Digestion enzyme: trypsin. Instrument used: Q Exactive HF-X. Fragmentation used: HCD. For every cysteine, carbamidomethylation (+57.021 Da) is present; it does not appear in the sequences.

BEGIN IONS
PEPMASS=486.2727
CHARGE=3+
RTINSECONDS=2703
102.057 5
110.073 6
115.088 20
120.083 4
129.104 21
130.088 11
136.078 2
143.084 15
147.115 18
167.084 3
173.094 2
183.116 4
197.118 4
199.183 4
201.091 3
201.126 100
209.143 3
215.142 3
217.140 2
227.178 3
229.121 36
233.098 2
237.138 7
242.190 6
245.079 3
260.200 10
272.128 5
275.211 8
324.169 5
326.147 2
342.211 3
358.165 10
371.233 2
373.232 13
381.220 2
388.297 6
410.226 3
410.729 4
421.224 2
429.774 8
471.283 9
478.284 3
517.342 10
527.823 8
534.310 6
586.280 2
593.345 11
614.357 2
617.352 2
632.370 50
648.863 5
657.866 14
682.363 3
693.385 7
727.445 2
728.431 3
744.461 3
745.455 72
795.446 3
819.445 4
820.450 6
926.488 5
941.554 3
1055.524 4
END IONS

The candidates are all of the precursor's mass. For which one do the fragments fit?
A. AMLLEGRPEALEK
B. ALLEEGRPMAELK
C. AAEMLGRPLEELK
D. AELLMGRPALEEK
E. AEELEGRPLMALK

Answer: C, AAEMLGRPLEELK.

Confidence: 99%
Ion assignments: 147.115 = y1 | 260.200 = y2 | 728.431 = y6 | 941.554 = y8 | 471.283 = y8++ | 527.823 = y9++ | 593.345 = y10++ | 657.866 = y11++ | 693.385 = y12++ | 143.084 = b2 | 272.128 = b3 | 129.104 = y1-H2O | 130.088 = y1-NH3 | 242.190 = y2-H2O | 371.233 = y3-H2O | 648.863 = y11-H2O++ | 115.088 = a2 | 102.057 = immonium E
Looks chimeric with: HVSPITPNNLFSK [z=3] - 237.138 = b2 | 324.169 = b3 | 381.220 = y3 | 421.224 = b4 | 534.310 = b5 | 819.445 = y7